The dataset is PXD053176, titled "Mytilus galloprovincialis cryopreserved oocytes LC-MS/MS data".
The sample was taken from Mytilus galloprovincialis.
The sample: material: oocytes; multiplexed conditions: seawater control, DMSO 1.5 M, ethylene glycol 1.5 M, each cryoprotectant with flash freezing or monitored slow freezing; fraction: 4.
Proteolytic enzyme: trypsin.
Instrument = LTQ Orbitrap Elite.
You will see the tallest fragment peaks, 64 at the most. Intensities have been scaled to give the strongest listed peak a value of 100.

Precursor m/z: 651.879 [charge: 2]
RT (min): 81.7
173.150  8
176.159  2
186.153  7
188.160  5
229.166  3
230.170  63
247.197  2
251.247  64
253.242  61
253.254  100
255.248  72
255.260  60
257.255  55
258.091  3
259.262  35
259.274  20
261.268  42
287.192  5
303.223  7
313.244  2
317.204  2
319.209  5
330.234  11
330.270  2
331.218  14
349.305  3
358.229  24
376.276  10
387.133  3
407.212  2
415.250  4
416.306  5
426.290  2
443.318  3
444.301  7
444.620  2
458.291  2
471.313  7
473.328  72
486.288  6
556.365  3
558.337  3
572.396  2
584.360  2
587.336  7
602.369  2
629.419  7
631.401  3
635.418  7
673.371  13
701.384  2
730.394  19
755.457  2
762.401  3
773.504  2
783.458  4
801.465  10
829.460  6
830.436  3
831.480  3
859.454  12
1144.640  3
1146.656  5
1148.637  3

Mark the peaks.
mz,ion
376.276,y1 +K(+229.16)
473.328,y2 +P
602.369,y3 +E
762.401,y4 +C(+57.02)
859.454,y5 +P
331.218,b1 +(+229.16)-T
444.301,b2 +L
701.384,b4 +PC(+57.02)
584.360,y3-18
426.290,b2-18
303.223,a1
416.306,a2
230.170,whole tag

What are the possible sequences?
{"(+229.16)-TLPC(+57.02)EPK(+229.16)": "99%"}

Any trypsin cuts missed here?
Zero.

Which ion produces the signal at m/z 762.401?
m/z: 762.401 | Ion: y4 | Description: the last 4 residues (CEPK), charge 1+